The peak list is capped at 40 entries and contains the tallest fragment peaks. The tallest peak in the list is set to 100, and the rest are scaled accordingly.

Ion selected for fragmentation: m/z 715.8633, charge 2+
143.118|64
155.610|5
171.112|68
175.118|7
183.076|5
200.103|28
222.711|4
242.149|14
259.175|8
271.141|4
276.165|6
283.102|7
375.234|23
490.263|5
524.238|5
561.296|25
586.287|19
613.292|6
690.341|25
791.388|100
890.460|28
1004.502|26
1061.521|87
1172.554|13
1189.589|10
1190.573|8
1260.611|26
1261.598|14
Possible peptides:
  AVAQGNVTEADVTR | 99%
Modifications: none; Molecular formula: C58H99N19O23; Monoisotopic mass: 1429.7161 Da; Precursor error: -2.8 ppm; Measured neutral mass: 1429.712 Da
Ions assigned:
143.118: a_2
171.112: b_2
175.118: y_1
200.103: AQ internal
242.149: b_3
271.141: GNV internal
276.165: y_2
375.234: y_3
490.263: y_4
524.238: b_6-NH3
561.296: y_5
586.287: y_11-H2O²⁺
690.341: y_6
791.388: y_7
890.460: y_8
1004.502: y_9
1061.521: y_10
1172.554: y_11-NH3
1189.589: y_11
1260.611: y_12

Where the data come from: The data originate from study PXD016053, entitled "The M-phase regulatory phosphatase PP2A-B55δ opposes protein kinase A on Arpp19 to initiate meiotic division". The sample was obtained from Xenopus laevis. Cleaved with trypsin. MS/MS acquired on Q Exactive Plus.